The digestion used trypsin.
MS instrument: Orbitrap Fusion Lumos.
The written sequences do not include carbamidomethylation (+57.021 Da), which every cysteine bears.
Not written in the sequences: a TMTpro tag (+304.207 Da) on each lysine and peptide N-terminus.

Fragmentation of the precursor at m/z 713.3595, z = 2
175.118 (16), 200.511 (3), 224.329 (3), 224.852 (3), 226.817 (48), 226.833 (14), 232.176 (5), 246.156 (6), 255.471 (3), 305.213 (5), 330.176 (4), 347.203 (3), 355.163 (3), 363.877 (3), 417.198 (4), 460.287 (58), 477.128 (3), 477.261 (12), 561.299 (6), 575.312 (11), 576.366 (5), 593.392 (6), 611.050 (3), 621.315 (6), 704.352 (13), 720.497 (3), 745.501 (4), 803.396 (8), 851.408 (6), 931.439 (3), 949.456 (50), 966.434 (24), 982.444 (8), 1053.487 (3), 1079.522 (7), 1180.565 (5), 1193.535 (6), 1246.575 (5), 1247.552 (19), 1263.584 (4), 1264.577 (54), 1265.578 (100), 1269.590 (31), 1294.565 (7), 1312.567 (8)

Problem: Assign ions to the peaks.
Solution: 175.118 [y(1)] | 246.156 [y(2)] | 305.213 [tag ion] | 330.176 [y(3)-NH3] | 347.203 [y(3)] | 460.287 [y(4)] | 477.261 [b(2)] | 575.312 [y(5)] | 621.315 [b(4)] | 704.352 [y(6)] | 851.408 [b(6)] | 931.439 [y(9)-H2O] | 949.456 [y(9)] | 966.434 [b(7)] | 1079.522 [b(8)] | 1180.565 [b(9)]

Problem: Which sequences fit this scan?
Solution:
  GN[+0.9840]GSTEDLTAR	0.99